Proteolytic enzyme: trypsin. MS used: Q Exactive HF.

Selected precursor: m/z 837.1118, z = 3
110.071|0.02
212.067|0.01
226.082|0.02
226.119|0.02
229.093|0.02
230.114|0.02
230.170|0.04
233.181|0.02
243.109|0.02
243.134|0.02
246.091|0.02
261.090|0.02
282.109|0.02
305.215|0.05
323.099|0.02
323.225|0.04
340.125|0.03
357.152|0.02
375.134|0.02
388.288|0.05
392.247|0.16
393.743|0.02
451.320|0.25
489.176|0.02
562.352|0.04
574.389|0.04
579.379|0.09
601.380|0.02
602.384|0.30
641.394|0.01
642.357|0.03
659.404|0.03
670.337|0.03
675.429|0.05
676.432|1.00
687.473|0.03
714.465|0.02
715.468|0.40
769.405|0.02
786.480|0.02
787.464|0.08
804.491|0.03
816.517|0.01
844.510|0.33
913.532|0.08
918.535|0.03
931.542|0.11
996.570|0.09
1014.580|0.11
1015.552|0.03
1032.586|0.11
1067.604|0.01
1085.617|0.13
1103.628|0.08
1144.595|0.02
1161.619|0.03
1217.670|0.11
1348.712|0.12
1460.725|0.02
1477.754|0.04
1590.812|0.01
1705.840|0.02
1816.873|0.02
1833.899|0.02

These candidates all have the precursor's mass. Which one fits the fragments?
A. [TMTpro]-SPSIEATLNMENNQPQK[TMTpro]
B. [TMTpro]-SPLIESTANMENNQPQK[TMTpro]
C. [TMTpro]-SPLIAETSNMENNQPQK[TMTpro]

Choice B ([TMTpro]-SPLIESTANMENNQPQK[TMTpro]).

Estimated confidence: high
Interpreted peaks:
451.320,y1
579.379,y2
676.432,y3
804.491,y4
918.535,y5
1161.619,y7
392.247,b1
602.384,b3
715.468,b4
844.510,b5
931.542,b6
1032.586,b7
1103.628,b8
1217.670,b9
1348.712,b10
1477.754,b11
1705.840,b13
1833.899,b14
562.352,y2-NH3
659.404,y3-NH3
786.480,y4-H2O
787.464,y4-NH3
1015.552,y6-NH3
1144.595,y7-NH3
913.532,b6-H2O
1014.580,b7-H2O
1085.617,b8-H2O
1460.725,b11-NH3
1816.873,b14-NH3
574.389,a3
687.473,a4
816.517,a5
226.119,internal QP
229.093,internal NN
243.109,internal NQ
243.134,internal IE
246.091,internal NM
261.090,internal ME
357.152,internal NNQ
375.134,internal NME
489.176,internal NMEN
305.215,intact tag